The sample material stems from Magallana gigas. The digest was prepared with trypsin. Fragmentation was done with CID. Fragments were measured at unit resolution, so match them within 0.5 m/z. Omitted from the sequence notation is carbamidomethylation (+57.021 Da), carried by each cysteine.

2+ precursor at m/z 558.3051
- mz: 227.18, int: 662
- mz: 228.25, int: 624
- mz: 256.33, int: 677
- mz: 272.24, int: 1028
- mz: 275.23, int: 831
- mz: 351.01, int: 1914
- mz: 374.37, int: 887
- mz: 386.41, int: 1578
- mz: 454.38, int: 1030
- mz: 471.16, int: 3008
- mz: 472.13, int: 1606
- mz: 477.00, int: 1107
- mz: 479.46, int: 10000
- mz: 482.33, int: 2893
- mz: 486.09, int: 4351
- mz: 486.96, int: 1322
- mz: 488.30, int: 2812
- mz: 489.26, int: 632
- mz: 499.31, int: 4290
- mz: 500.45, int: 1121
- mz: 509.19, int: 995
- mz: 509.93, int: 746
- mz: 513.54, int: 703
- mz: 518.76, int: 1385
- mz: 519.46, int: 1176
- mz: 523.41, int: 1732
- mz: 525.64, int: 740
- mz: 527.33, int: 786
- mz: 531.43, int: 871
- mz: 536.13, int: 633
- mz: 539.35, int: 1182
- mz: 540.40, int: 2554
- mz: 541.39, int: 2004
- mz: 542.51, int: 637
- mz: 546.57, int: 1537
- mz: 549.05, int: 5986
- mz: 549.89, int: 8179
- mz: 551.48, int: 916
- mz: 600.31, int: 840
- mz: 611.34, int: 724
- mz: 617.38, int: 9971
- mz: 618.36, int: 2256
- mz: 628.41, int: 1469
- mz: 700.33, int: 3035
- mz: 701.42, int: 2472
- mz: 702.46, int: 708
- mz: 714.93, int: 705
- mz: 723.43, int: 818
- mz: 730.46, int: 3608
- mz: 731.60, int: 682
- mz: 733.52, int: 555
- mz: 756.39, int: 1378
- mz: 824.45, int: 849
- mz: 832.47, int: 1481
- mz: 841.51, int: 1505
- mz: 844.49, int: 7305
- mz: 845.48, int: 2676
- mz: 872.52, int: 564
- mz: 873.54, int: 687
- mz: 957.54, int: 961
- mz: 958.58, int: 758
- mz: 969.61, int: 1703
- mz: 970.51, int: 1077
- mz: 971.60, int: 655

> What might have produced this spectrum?
SAINIENVQK
Match confidence: 99%
Other candidates: none found

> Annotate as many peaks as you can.
479.46 y8++, 617.38 y5+, 844.49 y7+, 549.05 precursor-H2O++, 499.31 b5+, 730.46 y6+, 482.33 b5-NH3+, 488.30 y4+, 845.48 y7+ isotope, 618.36 y5+ isotope, 969.61 b9+, 841.51 b8+, 628.41 b6+, 500.45 b5+ isotope, 970.51 b9+ isotope, 272.24 b3+, 957.54 y8+, 374.37 y3+, 824.45 b8-NH3+, 275.23 y2+, 611.34 b6-NH3+, 731.60 y6+ isotope, 489.26 y4+ isotope

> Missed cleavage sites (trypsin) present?
It has none.

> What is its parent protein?
RING-type E3 ubiquitin transferase (A0A8W8KBT2), residues 44 to 53 (shared; other genes: 2).

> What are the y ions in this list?
y2, y3, y4, y5, y6, y7 and y8.

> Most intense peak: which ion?
The m/z 479.46 peak is y8++, meaning the last 8 residues (INIENVQK), charge 2+.